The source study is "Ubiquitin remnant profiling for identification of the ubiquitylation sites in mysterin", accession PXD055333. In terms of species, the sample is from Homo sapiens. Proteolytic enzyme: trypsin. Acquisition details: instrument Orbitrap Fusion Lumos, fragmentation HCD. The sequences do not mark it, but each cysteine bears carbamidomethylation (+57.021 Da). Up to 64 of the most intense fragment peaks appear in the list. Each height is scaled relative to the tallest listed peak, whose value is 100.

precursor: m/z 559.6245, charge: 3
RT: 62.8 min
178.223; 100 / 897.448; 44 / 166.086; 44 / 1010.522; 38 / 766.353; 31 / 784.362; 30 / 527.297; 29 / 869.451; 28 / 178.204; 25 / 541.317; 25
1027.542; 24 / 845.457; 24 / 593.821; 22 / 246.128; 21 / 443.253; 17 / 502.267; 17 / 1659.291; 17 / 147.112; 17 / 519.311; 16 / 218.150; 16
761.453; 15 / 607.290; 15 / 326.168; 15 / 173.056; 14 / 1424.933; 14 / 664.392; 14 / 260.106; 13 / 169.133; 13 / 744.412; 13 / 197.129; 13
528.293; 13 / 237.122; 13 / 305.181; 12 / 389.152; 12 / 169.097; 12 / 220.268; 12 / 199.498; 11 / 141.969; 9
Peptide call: DGQERPTILK[GG]STAF
Assignment confidence: probable
PTMs: a diglycine remnant of ubiquitin on K10; Formula: C72H117N21O25; Calculated monoisotopic mass: 1675.8529 Da; Precursor error: -0.8 ppm; Explained intensity: 30%; Bond coverage: 6 of 13; Protein match: Organic cation/carnitine transporter 2 (SLC22A5, O76082); Residues: 544-557; Precursor neutral mass: 1675.852 Da; Residues the ladder does not order: D1-G2, Q3-T7, K10-T12
Peak annotations:
178.223; 100 [n/a] / 897.448; 44 [b8+] / 166.086; 44 [y1+] / 1010.522; 38 [b9+] / 766.353; 31 [b7-H2O+] / 784.362; 30 [b7+] / 527.297; 29 [n/a] / 869.451; 28 [a8+] / 178.204; 25 [n/a] / 541.317; 25 [n/a]
1027.542; 24 [n/a] / 845.457; 24 [n/a] / 593.821; 22 [n/a] / 246.128; 21 [n/a] / 443.253; 17 [n/a] / 502.267; 17 [n/a] / 1659.291; 17 [n/a] / 147.112; 17 [n/a] / 519.311; 16 [n/a] / 218.150; 16 [n/a]
761.453; 15 [n/a] / 607.290; 15 [n/a] / 326.168; 15 [n/a] / 173.056; 14 [b2+] / 1424.933; 14 [n/a] / 664.392; 14 [n/a] / 260.106; 13 [n/a] / 169.133; 13 [n/a] / 744.412; 13 [n/a] / 197.129; 13 [n/a]
528.293; 13 [n/a] / 237.122; 13 [y2+] / 305.181; 12 [n/a] / 389.152; 12 [n/a] / 169.097; 12 [n/a] / 220.268; 12 [n/a] / 199.498; 11 [n/a] / 141.969; 9 [n/a]